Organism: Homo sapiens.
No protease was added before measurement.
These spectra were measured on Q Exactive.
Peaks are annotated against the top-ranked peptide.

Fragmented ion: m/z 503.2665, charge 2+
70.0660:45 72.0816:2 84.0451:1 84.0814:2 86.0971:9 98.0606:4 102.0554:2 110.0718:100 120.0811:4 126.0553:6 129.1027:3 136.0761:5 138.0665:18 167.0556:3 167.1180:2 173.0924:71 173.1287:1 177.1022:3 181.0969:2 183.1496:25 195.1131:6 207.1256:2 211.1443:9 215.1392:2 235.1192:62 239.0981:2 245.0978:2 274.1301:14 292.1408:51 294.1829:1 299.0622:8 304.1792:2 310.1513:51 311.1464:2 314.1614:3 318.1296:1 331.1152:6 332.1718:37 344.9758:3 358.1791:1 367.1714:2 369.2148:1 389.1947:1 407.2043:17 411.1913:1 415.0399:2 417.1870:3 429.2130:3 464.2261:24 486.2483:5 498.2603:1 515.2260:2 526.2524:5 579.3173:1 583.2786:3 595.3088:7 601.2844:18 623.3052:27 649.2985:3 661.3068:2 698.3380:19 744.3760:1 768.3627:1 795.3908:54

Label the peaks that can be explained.
y2 (173.0924), y3 (310.1513), y4 (367.1714), y5 (464.2261), y6 (601.2844), y7 (698.3380), y8 (795.3908), b2 (211.1443), y3-H2O (292.1408), a2 (183.1496), internal PP-CO (167.1180), internal PP (195.1131), internal PH-CO (207.1256), internal PH (235.1192), internal PPH (332.1718), internal PHPG (389.1947), internal PPHPG (486.2483), internal PHPGH (526.2524), internal PPHPGH (623.3052), immonium P (70.0660), immonium L/I (86.0971), immonium H (110.0718)

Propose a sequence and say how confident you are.
PLPPHPGHPG, 0.99

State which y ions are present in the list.
y2, y3, y4, y5, y6, y7 and y8.

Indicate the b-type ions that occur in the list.
b2.